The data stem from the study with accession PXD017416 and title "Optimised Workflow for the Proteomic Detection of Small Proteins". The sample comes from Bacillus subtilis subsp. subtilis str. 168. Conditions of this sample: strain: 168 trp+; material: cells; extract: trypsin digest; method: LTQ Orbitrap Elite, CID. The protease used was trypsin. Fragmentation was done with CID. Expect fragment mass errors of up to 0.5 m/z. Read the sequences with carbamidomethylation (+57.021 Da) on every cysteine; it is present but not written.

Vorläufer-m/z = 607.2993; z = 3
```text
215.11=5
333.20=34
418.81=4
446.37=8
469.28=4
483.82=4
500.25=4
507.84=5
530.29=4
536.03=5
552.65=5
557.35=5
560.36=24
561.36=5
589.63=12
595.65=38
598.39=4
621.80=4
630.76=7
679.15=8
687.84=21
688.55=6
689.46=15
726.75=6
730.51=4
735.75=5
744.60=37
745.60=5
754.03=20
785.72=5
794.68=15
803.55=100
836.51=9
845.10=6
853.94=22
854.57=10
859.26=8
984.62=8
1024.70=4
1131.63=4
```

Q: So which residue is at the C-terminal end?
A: Arginine, i.e. R.

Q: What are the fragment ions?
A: 333.20 [y3 +GTR] | 446.37 [y4 +I] | 560.36 [y5 +N] | 689.46 [y6 +E] | 836.51 [y7 +F] | 418.81 [y7^2+] | 1024.70 [y9 +ST] | 754.03 [y13^2+] | 803.55 [y14^2+ +V] | 853.94 [y15^2+ +T] | 215.11 [b2 +IT] | 530.29 [b5 +VTD] | 984.62 [b9] | 1131.63 [b10 +F] | 687.84 [b12^2+ +EN] | 744.60 [b13^2+ +I] | 794.68 [y14-H2O^2+] | 845.10 [y15-H2O^2+] | 483.82 [b9-H2O^2+] | 557.35 [b10-H2O^2+] | 679.15 [b12-H2O^2+] | 561.36 [y5 M+1]

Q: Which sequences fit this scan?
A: ITVTDHESTFENIGTR
Estimated confidence: 0.99

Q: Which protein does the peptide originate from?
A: 5-deoxy-glucuronate isomerase (iolB, P42413), residues 64 to 79.

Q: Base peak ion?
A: You are looking at y14^2+ at m/z 803.55, which corresponds to the last 14 residues (VTDHESTFENIGTR), charge 2+.